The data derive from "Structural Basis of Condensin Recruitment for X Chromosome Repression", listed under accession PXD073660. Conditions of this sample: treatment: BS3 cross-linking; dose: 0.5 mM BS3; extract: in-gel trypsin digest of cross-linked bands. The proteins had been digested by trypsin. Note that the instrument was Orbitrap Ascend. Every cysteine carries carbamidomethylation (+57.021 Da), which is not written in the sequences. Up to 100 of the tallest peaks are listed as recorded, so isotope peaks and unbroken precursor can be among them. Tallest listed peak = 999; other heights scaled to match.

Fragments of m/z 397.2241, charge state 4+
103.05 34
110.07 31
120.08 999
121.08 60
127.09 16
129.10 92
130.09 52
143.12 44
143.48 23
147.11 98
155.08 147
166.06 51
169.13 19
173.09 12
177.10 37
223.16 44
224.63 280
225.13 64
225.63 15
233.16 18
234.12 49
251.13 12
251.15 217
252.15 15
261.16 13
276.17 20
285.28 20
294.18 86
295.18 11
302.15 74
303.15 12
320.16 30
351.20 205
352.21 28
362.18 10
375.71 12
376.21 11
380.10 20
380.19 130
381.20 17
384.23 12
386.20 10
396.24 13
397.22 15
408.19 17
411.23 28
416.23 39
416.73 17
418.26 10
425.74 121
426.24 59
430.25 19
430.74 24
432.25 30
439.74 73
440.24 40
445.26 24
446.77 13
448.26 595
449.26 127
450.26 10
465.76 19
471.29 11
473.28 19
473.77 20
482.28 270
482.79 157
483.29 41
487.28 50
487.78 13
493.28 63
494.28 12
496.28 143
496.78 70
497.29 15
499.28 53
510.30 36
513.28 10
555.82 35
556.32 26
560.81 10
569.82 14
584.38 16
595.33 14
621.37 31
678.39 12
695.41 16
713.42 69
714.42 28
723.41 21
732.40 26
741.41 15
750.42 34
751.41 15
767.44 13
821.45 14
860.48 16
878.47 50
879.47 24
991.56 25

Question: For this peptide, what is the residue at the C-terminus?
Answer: K = lysine.

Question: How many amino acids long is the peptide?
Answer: The peptide has 14 residues.

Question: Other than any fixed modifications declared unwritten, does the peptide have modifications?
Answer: No, none.

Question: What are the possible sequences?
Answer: LHELKEAGLFPGFK (firm)

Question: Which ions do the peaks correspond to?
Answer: 147.11 -> y1, 294.18 -> y2, 351.20 -> y3, 448.26 -> y4, 224.63 -> y4^2, 595.33 -> y5, 251.15 -> b2, 380.19 -> b3, 493.28 -> b4, 621.37 -> b5, 750.42 -> b6, 375.71 -> b6^2, 821.45 -> b7, 411.23 -> b7^2, 878.47 -> b8, 439.74 -> b8^2, 991.56 -> b9, 496.28 -> b9^2, 569.82 -> b10^2, 129.10 -> y1-18, 130.09 -> y1-17, 276.17 -> y2-18, 430.25 -> y4-18, 362.18 -> b3-18, 732.40 -> b6-18, 430.74 -> b8-18^2, 487.28 -> b9-18^2, 560.81 -> b10-18^2, 223.16 -> a2, 397.22 -> precursor^4, 127.09 -> int. PG-28, 155.08 -> int. PG, 233.16 -> int. LF-28, 261.16 -> int. LF, 302.15 -> int. FPG, 386.20 -> int. KEAG, 110.07 -> immonium H, 120.08 -> immonium F, 121.08 -> immonium F isotope, 225.13 -> y4^2 isotope, 225.63 -> y4^2 2nd isotope, 252.15 -> b2 isotope, 295.18 -> y2 isotope, 303.15 -> int. FPG isotope, 352.21 -> y3 isotope, 376.21 -> b6^2 isotope, 381.20 -> b3 isotope, 440.24 -> b8^2 isotope, 449.26 -> y4 isotope, 450.26 -> y4 2nd isotope, 487.78 -> b9-18^2 isotope, 494.28 -> b4 isotope, 496.78 -> b9^2 isotope, 497.29 -> b9^2 2nd isotope, 879.47 -> b8 isotope

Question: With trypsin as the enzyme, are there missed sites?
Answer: The count is 1, after K5.

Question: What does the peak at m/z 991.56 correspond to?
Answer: Assignment for m/z 991.56: b9, i.e. the first 9 residues (LHELKEAGL), charge 1+.

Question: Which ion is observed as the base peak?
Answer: The peak at m/z 120.08 belongs to immonium F, i.e. the immonium ion of phenylalanine.